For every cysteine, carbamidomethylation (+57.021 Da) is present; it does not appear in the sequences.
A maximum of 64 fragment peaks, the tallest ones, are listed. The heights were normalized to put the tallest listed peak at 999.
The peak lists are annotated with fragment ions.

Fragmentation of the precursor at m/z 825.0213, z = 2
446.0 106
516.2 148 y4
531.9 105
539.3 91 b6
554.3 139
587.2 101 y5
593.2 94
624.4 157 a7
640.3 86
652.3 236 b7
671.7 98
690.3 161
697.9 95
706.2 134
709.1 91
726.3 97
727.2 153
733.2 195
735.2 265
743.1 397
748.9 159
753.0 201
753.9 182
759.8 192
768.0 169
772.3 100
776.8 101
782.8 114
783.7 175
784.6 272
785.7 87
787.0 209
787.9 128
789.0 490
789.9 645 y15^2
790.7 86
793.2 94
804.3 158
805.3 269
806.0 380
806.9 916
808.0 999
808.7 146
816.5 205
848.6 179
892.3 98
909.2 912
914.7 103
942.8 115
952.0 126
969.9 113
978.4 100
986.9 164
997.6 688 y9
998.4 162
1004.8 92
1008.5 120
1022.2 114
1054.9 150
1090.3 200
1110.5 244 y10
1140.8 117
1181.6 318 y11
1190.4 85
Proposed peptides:
#1 AIALVAIPISLALLDR - 0.99
Precursor error: -0.4 ppm; Bond coverage: 6 of 15; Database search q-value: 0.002; Measured neutral mass: 1648.028 Da; Termini: one end was not made by the enzyme; Residues whose order the peaks leave open: I2-V5, P8-L11, L13-R16

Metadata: Proteolysis was carried out with trypsin. Fragmented by CID. Expect fragment mass errors of up to 0.5 m/z.